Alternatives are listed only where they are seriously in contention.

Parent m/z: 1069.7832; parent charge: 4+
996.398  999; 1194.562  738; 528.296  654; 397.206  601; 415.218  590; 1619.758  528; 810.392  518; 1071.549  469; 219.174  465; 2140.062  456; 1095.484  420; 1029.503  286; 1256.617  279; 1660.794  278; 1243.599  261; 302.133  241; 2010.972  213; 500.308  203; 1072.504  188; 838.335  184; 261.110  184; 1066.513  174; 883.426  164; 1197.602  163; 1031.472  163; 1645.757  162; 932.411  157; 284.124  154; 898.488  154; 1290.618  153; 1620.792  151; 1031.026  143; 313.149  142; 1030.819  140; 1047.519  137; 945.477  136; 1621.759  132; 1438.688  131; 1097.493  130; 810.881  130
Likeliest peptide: EATLIPSSRPPASDFMSSSLLIDIQPNTLVVSADQEM(ox)SGR
How sure: about even
Observed mass: 4275.104 Da
Fragment ions:
y9 996.40
y11 1194.56
b5 528.30
b4-H2O 397.21
b4 415.22
y15 1619.76
y15^2 810.39
y10 1095.48
b20-NH3^2 1029.50
b24-NH3^2 1256.62
b3 302.13
a5 500.31
y7 838.34
y10-CH4SO 1031.47
y9-CH4SO 932.41
b3-H2O 284.12
y12-NH3 1290.62
internal PNT 313.15

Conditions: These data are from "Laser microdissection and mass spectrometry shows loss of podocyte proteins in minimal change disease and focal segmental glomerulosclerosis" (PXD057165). The sample was taken from Homo sapiens. The sample: material: kidney glomeruli (laser-microdissected, FFPE biopsy); clinical group: membranous nephropathy. Proteolytic enzyme: trypsin. Spectra from Q Exactive.